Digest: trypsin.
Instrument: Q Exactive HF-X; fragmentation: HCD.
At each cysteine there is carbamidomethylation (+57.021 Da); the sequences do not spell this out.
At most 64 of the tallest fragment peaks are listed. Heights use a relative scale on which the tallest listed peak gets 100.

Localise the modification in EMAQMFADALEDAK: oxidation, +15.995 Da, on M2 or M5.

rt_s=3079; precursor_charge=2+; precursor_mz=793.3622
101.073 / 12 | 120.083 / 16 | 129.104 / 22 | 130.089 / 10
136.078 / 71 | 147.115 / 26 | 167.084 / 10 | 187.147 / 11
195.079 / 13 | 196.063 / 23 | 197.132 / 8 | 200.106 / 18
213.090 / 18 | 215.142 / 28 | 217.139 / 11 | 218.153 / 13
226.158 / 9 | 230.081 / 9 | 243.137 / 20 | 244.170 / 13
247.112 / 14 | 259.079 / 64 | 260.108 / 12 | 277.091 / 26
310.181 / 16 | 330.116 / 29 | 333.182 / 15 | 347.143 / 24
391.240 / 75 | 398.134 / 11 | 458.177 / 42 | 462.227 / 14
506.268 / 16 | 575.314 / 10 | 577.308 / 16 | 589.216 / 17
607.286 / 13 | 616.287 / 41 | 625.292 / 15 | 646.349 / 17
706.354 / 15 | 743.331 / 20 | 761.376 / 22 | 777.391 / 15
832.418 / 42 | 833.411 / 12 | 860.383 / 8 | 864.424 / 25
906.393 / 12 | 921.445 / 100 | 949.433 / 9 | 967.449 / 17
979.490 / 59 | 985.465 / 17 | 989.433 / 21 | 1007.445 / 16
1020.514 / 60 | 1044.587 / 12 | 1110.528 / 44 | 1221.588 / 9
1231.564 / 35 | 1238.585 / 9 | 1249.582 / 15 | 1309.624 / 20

A fit to b2 at 277.091, y10 at 1110.528 and y12 at 1309.624 is obtained with M2 and not with M5. Modification site M2, peptide EM[+15.9949]AQMFADALEDAK.

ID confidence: very high
Annotation: 101.073 = imm(Q), 120.083 = imm(F), 129.104 = y1-H2O, 130.089 = y1-NH3, 147.115 = y1, 213.090 = b2-CH4SO, 218.153 = y2, 259.079 = b2-H2O, 277.091 = b2, 330.116 = b3-H2O, 333.182 = y3, 347.143 = int(M[+15.9949]AQ), 458.177 = b4-H2O, 462.227 = y4, 575.314 = y5, 589.216 = b5-H2O, 646.349 = y6, 761.376 = y7, 832.418 = y8, 979.490 = y9, 1110.528 = y10, 1238.585 = y11, 1309.624 = y12